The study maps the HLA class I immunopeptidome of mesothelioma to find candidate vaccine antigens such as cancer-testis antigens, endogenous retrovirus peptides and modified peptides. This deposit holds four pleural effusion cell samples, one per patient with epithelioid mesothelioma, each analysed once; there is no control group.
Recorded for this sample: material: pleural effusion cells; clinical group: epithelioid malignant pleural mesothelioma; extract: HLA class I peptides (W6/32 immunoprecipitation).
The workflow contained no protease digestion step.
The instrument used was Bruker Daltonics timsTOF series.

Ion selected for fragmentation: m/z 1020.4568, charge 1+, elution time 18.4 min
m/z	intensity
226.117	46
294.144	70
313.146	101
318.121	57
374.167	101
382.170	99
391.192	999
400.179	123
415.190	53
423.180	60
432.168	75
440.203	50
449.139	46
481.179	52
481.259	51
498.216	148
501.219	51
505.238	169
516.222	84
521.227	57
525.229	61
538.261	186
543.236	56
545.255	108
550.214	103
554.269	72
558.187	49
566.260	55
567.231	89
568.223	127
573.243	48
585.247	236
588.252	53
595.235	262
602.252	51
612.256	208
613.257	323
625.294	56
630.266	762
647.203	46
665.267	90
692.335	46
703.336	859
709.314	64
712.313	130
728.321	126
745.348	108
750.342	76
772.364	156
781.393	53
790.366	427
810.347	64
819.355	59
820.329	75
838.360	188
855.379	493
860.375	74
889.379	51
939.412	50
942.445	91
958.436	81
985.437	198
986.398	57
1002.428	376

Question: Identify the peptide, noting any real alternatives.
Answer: TESPTNPQF (confidence 0.99)

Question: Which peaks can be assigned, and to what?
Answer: 294.144 is y2; 391.192 is y3; 505.238 is y4; 703.336 is y6; 790.366 is y7; 318.121 is b3; 415.190 is b4; 516.222 is b5; 630.266 is b6; 855.379 is b8; 772.364 is y7-H2O; 498.216 is b5-H2O; 612.256 is b6-H2O; 613.257 is b6-NH3; 709.314 is b7-H2O; 838.360 is b8-NH3; 1002.428 is p-H2O; 226.117 is internal-PQ; 313.146 is internal-PTN; 400.179 is internal-SPTN; 538.261 is internal-PTNPQ

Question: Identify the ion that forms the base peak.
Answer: The peak at m/z 391.192 comes from y3, that is, the last 3 residues (PQF), charge 1+.

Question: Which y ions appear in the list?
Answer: y2, y3, y4, y6 and y7.

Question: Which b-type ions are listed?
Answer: b3, b4, b5, b6 and b8.